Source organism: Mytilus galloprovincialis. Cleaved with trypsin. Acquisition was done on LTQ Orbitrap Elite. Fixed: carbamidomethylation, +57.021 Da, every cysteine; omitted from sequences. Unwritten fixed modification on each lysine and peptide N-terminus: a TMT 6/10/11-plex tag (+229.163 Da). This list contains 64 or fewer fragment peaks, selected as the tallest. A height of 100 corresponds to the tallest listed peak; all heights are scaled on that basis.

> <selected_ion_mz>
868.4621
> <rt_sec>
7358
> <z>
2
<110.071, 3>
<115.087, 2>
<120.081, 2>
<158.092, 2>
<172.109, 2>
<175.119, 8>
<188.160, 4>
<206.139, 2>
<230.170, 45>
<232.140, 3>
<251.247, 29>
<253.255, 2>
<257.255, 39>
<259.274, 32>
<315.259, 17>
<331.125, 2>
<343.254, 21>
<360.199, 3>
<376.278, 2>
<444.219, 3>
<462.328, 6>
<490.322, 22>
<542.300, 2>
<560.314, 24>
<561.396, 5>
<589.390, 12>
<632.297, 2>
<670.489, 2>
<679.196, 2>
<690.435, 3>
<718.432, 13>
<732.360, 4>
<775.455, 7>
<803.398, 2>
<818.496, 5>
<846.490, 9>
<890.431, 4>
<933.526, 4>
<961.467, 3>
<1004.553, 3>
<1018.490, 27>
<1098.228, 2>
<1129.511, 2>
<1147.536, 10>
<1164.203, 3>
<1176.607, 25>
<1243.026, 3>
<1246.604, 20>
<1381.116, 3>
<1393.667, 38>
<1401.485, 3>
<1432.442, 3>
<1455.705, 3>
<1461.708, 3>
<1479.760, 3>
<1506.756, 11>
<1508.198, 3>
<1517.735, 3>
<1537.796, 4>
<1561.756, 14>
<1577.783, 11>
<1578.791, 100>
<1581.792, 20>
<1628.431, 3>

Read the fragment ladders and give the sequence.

In neutral form, the 2+ precursor at m/z 868.4621 has a mass of 1734.910 Da.

y-ion series, C-terminus onward, starting at 19.018 (water plus a proton):
y1 175.119: +156.101 = R
y2 232.140: +57.021 = G
y3 360.199: +128.059 = Q
y5 560.314: +200.115 = a gap, perhaps L/I + S, or T + V
y7 732.360: +172.046 = a gap, perhaps D + G
y8 803.398: +71.038 = A
y9 890.431: +87.033 = S
y10 961.467: +71.036 = A
y11 1018.490: +57.023 = G
y12 1147.536: +129.046 = E
y13 1246.604: +99.068 = V
y14 1393.667: +147.063 = F
How far from the last y ion to MH+? 342.25 = L/I with the terminal +229.16

b ions read from the N-terminal end; the starting point is a proton (1.007):
b1 343.254: +342.247 = L/I with the terminal +229.16
b2 490.322: +147.068 = F
b3 589.390: +99.068 = V
b4 718.432: +129.042 = E
b5 775.455: +57.023 = G
b6 846.490: +71.035 = A
b7 933.526: +87.036 = S
b8 1004.553: +71.027 = A
b10 1176.607: +172.054 = a gap, perhaps D + G

These singly charged ions give only part of the sequence: LFVEGASA[gap 172.054][gap 200.115]QGR. L is written for L/I.

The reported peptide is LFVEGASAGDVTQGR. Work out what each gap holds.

172.054 = GD (calculated 172.048)
200.115 = VT (calculated 200.116)
Total: 1734.910 Da calculated, 1734.910 Da from the precursor.

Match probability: 0.99
Matched peaks: 230.170 -> cleaved tag | 1393.667 -> y(14) | 1018.490 -> y(11) | 1176.607 -> b(10) | 560.314 -> y(5) | 490.322 -> b(2) | 343.254 -> b(1) | 1246.604 -> y(13) | 315.259 -> a(1) | 718.432 -> b(4) | 589.390 -> b(3) | 1147.536 -> y(12) | 846.490 -> b(6) | 175.119 -> y(1) | 775.455 -> b(5) | 462.328 -> a(2) | 818.496 -> a(6) | 561.396 -> a(3) | 933.526 -> b(7) | 890.431 -> y(9) | 732.360 -> y(7) | 690.435 -> a(4) | 1004.553 -> b(8) | 360.199 -> y(3) | 444.219 -> y(4)-NH3 | 961.467 -> y(10) | 232.140 -> y(2) | 1129.511 -> y(12)-H2O | 120.081 -> immonium F | 331.125 -> int SAGD | 542.300 -> y(5)-H2O | 803.398 -> y(8) | 158.092 -> y(1)-NH3